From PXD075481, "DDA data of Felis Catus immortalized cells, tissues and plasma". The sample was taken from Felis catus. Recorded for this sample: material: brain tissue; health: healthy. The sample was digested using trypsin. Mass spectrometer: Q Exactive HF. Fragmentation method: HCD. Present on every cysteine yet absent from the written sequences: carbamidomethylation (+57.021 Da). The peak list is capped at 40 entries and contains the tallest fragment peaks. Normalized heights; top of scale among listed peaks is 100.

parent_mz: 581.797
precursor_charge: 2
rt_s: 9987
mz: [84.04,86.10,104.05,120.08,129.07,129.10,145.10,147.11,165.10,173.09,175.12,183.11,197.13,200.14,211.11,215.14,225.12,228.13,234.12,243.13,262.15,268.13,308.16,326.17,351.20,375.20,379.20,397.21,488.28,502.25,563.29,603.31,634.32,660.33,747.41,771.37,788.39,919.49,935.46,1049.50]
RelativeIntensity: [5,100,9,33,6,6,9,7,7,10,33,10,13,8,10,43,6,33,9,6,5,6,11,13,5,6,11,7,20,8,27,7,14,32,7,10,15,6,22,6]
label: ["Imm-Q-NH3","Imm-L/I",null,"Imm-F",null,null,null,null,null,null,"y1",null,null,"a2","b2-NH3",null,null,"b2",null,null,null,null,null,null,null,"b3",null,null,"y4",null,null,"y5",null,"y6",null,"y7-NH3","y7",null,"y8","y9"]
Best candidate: INFQGDVVDR
Probability: 0.99
Molecular formula: C50H79N15O17; Explained intensity: 57%; Bond coverage: 7 of 9; Protein: Class II aldolase/adducin N-terminal domain-containing protein (ADD1, A0ABI7ZVS1); Residues: 200-209; Protein's organism: Felis catus
Probably co-isolated: EITALAPSTMK, 2+, precursor 581.32. Ions: y1 147.11, b2 243.13, y3 379.20, y5 563.29, y6 634.32, y7 747.41, y9 919.49